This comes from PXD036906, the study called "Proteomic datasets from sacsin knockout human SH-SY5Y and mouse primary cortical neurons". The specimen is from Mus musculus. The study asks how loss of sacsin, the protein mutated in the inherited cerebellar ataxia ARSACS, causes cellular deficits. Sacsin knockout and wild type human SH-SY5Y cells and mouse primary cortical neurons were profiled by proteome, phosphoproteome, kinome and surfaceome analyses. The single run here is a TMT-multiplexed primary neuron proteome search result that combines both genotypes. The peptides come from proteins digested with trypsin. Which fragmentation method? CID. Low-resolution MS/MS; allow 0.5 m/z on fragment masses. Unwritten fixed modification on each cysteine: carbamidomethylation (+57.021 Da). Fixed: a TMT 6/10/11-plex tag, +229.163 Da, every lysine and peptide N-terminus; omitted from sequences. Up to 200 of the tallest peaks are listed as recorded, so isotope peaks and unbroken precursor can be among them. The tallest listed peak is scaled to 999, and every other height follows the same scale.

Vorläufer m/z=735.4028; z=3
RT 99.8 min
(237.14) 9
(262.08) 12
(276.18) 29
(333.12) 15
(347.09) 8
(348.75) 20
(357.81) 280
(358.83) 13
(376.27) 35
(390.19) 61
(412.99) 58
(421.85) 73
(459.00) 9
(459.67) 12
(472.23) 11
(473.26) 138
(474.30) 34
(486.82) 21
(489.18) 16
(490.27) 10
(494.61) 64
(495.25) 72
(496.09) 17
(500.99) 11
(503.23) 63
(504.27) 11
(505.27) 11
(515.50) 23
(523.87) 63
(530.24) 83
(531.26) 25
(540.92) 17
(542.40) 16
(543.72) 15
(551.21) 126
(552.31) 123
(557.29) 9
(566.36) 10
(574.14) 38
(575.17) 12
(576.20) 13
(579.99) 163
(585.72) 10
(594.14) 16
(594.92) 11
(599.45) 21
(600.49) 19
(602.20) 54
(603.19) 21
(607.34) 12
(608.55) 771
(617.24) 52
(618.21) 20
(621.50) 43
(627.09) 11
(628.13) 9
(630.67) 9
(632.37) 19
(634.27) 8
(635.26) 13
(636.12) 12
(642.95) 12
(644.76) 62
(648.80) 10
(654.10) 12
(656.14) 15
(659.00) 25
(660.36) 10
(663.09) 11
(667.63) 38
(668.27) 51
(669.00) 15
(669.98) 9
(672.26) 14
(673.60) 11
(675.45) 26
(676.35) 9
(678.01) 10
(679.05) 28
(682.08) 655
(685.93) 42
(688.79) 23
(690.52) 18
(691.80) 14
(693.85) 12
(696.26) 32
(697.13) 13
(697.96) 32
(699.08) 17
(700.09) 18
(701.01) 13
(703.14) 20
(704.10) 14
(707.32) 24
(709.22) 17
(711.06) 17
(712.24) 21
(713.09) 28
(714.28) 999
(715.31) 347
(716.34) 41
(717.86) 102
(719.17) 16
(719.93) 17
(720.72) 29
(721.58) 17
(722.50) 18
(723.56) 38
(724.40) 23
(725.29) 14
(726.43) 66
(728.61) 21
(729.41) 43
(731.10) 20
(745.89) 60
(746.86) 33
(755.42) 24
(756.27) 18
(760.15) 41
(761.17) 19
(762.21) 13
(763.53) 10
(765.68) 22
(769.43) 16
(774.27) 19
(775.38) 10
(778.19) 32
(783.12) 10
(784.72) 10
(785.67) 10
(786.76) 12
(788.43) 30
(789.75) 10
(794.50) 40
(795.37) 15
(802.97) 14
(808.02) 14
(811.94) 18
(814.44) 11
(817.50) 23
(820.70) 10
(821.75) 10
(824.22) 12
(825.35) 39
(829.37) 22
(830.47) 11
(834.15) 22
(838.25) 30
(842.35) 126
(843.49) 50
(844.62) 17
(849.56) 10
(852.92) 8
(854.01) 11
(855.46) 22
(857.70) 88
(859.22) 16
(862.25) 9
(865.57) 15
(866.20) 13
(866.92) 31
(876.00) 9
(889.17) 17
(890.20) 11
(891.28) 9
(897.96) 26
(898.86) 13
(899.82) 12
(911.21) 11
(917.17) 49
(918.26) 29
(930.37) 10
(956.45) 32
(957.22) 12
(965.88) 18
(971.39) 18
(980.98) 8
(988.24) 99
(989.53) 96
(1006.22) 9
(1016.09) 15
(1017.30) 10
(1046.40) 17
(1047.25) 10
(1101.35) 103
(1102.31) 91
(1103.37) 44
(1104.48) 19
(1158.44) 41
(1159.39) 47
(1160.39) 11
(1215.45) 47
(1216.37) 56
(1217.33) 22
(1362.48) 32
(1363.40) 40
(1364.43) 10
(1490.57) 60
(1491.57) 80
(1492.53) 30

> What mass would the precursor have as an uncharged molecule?
Take the m/z, subtract 1.00728, multiply what remains by 3, and you get 2203.187 Da.

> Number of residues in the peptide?
Peptide length = 16 residues.

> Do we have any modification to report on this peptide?
No reportable modification.

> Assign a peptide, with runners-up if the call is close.
QMIEWALGGFQPSGPK
Match confidence: 0.99

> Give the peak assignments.
y5^2 or b1 357.81; y1 376.27; y2 473.26; y2 isotope 474.30; y8^2 523.87; y3 530.24; y3 isotope 531.26; b7^2 551.21; a3 574.14; b8^2 579.99; b3 602.20; b3 isotope 603.19; b9^2 or y10^2 608.55; y4 617.24; y4 isotope 618.21; b10^2 682.08; y5-H2O 696.26; y5-H2O isotope 697.13; y5 714.28; y5 isotope 715.31; y6-NH3 825.35; y6 842.35; y6 isotope 843.49; b6 988.24; y7 989.53; b7 1101.35; b7 isotope 1102.31; b8 1158.44; b9 1215.45; b10 1362.48; b11 1490.57

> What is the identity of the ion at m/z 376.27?
Assignment for m/z 376.27: y1, i.e. the last residue (K), charge 1+.

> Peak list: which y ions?
y1, y2, y3, y4, y5, y6, y7 and y8.

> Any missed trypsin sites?
No.